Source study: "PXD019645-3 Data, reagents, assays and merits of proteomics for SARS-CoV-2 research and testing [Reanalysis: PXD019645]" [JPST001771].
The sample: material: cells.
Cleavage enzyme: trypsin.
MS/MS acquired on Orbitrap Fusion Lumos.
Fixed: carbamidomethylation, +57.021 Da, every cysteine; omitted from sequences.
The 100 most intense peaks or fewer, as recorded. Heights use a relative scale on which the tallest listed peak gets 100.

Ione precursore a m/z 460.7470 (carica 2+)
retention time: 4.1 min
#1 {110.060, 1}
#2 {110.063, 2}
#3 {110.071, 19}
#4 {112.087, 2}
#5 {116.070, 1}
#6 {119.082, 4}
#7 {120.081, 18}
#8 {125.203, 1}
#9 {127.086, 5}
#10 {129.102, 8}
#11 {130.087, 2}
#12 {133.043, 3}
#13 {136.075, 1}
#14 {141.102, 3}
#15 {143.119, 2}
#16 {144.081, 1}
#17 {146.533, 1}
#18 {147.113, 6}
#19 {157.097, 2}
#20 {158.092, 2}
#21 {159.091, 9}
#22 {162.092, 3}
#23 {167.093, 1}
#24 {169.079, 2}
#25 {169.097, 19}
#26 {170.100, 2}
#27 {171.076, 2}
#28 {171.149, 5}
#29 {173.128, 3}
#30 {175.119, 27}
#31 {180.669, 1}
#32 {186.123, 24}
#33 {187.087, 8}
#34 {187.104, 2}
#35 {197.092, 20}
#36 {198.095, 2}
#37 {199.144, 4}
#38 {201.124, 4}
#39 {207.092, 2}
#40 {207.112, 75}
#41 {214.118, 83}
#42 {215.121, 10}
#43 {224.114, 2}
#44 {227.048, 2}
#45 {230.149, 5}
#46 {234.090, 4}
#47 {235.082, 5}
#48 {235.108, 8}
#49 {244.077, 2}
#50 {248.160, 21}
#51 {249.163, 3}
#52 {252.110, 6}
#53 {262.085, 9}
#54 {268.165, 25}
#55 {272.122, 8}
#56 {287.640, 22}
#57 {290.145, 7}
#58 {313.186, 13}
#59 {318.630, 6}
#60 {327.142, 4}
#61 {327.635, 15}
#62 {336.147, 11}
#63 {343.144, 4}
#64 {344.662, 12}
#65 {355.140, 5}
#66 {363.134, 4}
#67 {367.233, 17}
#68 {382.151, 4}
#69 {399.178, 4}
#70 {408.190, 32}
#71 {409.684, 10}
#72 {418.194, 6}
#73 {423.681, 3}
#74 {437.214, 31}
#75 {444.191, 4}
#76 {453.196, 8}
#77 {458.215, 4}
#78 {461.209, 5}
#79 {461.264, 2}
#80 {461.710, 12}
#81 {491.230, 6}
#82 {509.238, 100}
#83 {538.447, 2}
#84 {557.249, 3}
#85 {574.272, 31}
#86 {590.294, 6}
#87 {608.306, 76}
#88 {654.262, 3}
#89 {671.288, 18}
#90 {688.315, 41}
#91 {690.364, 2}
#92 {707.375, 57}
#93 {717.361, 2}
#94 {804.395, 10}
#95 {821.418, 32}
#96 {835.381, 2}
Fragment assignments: y1-H2O 129.10 | y1-NH3 130.09 | immonium C(cam) 133.04 | y1 147.11 | int. VV-CO 171.15 | int. VT-CO 173.13 | a2 186.12 | b2-NH3 197.09 | b2-NH3 isotope 198.10 | int. VV 199.14 | int. VT 201.12 | b2 214.12 | b2 isotope 215.12 | y2-H2O 230.15 | int. TC-CO 234.09 | int. TC-H2O 244.08 | y2 248.16 | y2 isotope 249.16 | int. TC 262.09 | b3 313.19 | int. TCT 363.13 | y3 408.19 | y4-H2O 491.23 | y4 509.24 | y5-H2O 590.29 | y5 608.31 | y6 707.38 | y7-NH3 804.40 | y7 821.42
Matches:
* VNVVTCTK (0.99)
PTMs: only the fixed ones
Molecular formula: C38H69N11O13S
Bond coverage: 7 of 7
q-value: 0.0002